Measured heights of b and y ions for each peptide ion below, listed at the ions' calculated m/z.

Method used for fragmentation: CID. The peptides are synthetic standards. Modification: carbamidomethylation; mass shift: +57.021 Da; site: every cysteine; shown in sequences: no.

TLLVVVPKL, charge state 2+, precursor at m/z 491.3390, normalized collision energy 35
(215.139 52) (b(2)), (260.197 3) (y(2)), (278.197 1) (y(5)²⁺), (327.731 1) (y(6)²⁺), (328.223 48) (b(3)), (357.250 34) (y(3)), (384.273 23) (y(7)²⁺), (425.792 15) (b(8)²⁺)
(427.292 54) (b(4)), (440.815 2) (y(8)²⁺), (456.318 38) (y(4)), (526.360 22) (b(5)), (555.386 99) (y(5)), (625.428 22) (b(6)), (654.455 61) (y(6)), (722.481 2) (b(7))
(767.539 100) (y(7)), (850.576 7) (b(8)), (880.623 1) (y(8))

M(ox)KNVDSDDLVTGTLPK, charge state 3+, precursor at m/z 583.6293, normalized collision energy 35
(179.128 1) (y(3)²⁺), (244.166 12) (y(2)), (245.128 4) (b(4)²⁺), (258.163 2) (y(5)²⁺), (276.138 2) (b(2)), (346.158 1) (b(6)²⁺), (357.250 10) (y(3)), (358.221 8) (y(7)²⁺)
(390.181 1) (b(3)), (403.671 2) (b(7)²⁺), (414.763 4) (y(8)²⁺), (458.297 7) (y(4)), (461.185 14) (b(8)²⁺), (472.277 2) (y(9)²⁺), (489.249 3) (b(4)), (515.319 40) (y(5))
(517.727 66) (b(9)²⁺), (529.790 3) (y(10)²⁺), (567.261 100) (b(10)²⁺), (573.306 4) (y(11)²⁺), (604.276 3) (b(5)), (616.366 84) (y(6)), (617.785 59) (b(11)²⁺), (630.820 2) (y(12)²⁺)
(646.295 4) (b(12)²⁺), (680.354 2) (y(13)²⁺), (691.308 2) (b(6)), (696.819 18) (b(13)²⁺), (715.435 41) (y(7)), (737.375 3) (y(14)²⁺), (753.361 24) (b(14)²⁺), (801.423 4) (y(15)²⁺)
(801.888 5) (b(15)²⁺), (806.335 4) (b(7)), (828.519 3) (y(8)), (921.362 11) (b(8)), (943.546 2) (y(9)), (1034.446 11) (b(9)), (1133.514 1) (b(10)), (1234.562 1) (b(11))
(1359.700 1) (y(13))

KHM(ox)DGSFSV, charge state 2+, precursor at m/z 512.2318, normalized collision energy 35
(205.118 28) (y(2)), (266.161 8) (b(2)), (293.126 1) (b(5)²⁺), (336.642 1) (b(6)²⁺), (352.187 6) (y(3)), (410.176 23) (b(7)²⁺), (413.197 20) (b(3)), (448.184 10) (y(8)²⁺)
(453.692 100) (b(8)²⁺), (496.240 4) (y(5)), (528.224 10) (b(4)), (585.245 4) (b(5)), (611.267 5) (y(6)), (672.277 15) (b(6)), (758.303 12) (y(7)), (819.345 46) (b(7))
(895.361 2) (y(8)), (906.377 10) (b(8))

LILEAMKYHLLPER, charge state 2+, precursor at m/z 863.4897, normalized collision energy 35
(304.162 2) (y(2)), (340.259 5) (b(3)), (400.241 2) (b(7)²⁺), (401.214 83) (y(3)), (464.256 1) (y(7)²⁺), (469.302 4) (b(4)), (514.298 54) (y(4)), (528.303 3) (y(8)²⁺)
(540.339 11) (b(5)), (550.302 1) (b(9)²⁺), (593.824 3) (y(9)²⁺), (627.382 42) (y(5)), (629.342 19) (y(10)²⁺), (663.386 2) (b(11)²⁺), (671.380 15) (b(6)), (693.864 17) (y(11)²⁺)
(750.406 62) (y(12)²⁺), (764.441 84) (y(6)), (776.434 4) (b(13)²⁺), (799.475 22) (b(7)), (927.505 100) (y(7)), (962.538 28) (b(8)), (1055.600 45) (y(8)), (1099.597 24) (b(9))
(1186.640 35) (y(9)), (1212.681 40) (b(10)), (1257.677 22) (y(10)), (1325.765 83) (b(11)), (1386.720 10) (y(11)), (1422.818 1) (b(12)), (1499.804 6) (y(12)), (1551.860 13) (b(13))
(1612.888 1) (y(13))

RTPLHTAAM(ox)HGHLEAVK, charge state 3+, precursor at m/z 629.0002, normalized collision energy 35
(178.108 1) (b(3)²⁺), (246.181 5) (y(2)), (258.156 4) (b(2)), (280.176 1) (y(5)²⁺), (303.180 7) (b(5)²⁺), (317.218 18) (y(3)), (353.703 12) (b(6)²⁺), (355.209 2) (b(3))
(377.216 4) (y(7)²⁺), (389.222 13) (b(7)²⁺), (424.741 29) (b(8)²⁺), (445.746 18) (y(8)²⁺), (446.261 14) (y(4)), (468.293 15) (b(4)), (498.258 21) (b(9)²⁺), (519.263 13) (y(9)²⁺)
(554.782 14) (y(10)²⁺), (559.345 16) (y(5)), (566.788 23) (b(10)²⁺), (590.301 17) (y(11)²⁺), (595.298 23) (b(11)²⁺), (605.352 26) (b(5)), (640.824 10) (y(12)²⁺), (663.828 11) (b(12)²⁺)
(696.404 14) (y(6)), (706.399 11) (b(6)), (709.354 4) (y(13)²⁺), (720.370 8) (b(13)²⁺), (753.425 49) (y(7)), (777.437 22) (b(7)), (784.891 49) (b(14)²⁺), (814.422 8) (y(15)²⁺)
(820.410 65) (b(15)²⁺), (848.474 13) (b(8)), (864.946 14) (y(16)²⁺), (869.944 100) (b(16)²⁺), (890.484 24) (y(8)), (995.509 9) (b(9)), (1037.520 8) (y(9)), (1108.557 6) (y(10))
(1132.568 2) (b(10)), (1179.594 2) (y(11)), (1189.589 1) (b(11)), (1280.642 1) (y(12))

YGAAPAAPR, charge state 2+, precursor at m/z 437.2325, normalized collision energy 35
(175.119 1) (y(1)), (207.627 1) (y(4)²⁺), (221.092 8) (b(2)), (256.153 5) (y(5)²⁺), (272.172 4) (y(2)), (292.129 21) (b(3)), (327.190 1) (y(7)²⁺), (343.209 2) (y(3))
(355.701 1) (y(8)²⁺), (363.166 58) (b(4)), (414.246 2) (y(4)), (460.219 1) (b(5)), (511.299 100) (y(5)), (531.256 1) (b(6)), (582.336 13) (y(6)), (602.293 4) (b(7))
(653.373 7) (y(7)), (699.346 1) (b(8)), (710.394 3) (y(8))

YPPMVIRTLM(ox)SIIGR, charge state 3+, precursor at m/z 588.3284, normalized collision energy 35
(173.116 1) (y(3)²⁺), (175.119 1) (y(1)), (232.140 1) (y(2)), (261.123 8) (b(2)), (273.174 1) (y(5)²⁺), (345.224 1) (y(3)), (358.176 1) (b(3)), (403.234 1) (y(7)²⁺)
(429.239 1) (b(7)²⁺), (453.758 1) (y(8)²⁺), (458.309 1) (y(4)), (489.217 1) (b(4)), (531.808 1) (y(9)²⁺), (536.305 2) (b(9)²⁺), (545.341 1) (y(5)), (588.285 1) (b(5))
(588.350 1) (y(10)²⁺), (609.822 1) (b(10)²⁺), (637.884 5) (y(11)²⁺), (653.338 1) (b(11)²⁺), (692.376 1) (y(6)), (701.369 1) (b(6)), (703.405 2) (y(12)²⁺), (709.880 1) (b(12)²⁺)
(751.931 100) (y(13)²⁺), (766.422 1) (b(13)²⁺), (800.457 2) (y(14)²⁺), (805.460 1) (y(7)), (857.470 1) (b(7)), (906.508 1) (y(8)), (958.518 1) (b(8)), (1062.609 1) (y(9))
(1071.602 1) (b(9)), (1175.693 1) (y(10)), (1274.761 1) (y(11))